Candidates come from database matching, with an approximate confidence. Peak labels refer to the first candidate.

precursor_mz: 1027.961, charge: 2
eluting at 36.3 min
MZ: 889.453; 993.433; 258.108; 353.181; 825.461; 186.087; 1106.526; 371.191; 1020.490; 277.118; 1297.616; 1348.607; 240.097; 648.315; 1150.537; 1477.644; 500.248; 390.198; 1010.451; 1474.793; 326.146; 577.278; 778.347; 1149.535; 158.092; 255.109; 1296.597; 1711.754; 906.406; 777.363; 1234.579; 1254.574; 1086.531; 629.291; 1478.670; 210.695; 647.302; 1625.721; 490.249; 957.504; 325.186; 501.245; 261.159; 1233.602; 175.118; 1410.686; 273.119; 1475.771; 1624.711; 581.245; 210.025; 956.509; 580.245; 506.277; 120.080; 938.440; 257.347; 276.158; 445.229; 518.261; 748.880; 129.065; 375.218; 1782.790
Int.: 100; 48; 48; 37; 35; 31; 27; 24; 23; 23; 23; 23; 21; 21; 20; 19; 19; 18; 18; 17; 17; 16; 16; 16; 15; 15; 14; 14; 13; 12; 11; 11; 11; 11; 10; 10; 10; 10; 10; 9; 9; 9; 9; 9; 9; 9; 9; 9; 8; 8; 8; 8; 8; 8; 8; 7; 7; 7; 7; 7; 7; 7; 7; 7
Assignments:
y9 993.433
b2 186.087
y10 1106.526
y12 1348.607
y6 648.315
b11 isotope 1150.537
y13 1477.644
b4-H2O 326.146
y5 577.278
b11 1149.535
a2 158.092
b3-H2O 255.109
y15 1711.754
y8 906.406
y7 777.363
y11 1234.579
y14 isotope 1625.721
y4 490.249
b3 273.119
y14 1624.711
immonium F 120.080
y2 276.158
y3 375.218
y16 1782.790
Best candidate: NASASFENQLSEEASDVEK (99%)
Mods: none
Formula: C84H131N23O37
Calculated mass: 2053.9076 Da
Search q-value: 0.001

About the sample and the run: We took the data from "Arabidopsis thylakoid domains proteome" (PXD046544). The sample was prepared from Arabidopsis thaliana. Sample details: strain: Col-0; genotype: wild type; material: thylakoid stroma lamellae fraction. Digestion of the proteins employed trypsin. The measurements used Q Exactive as the mass spectrometer and HCD for fragmentation.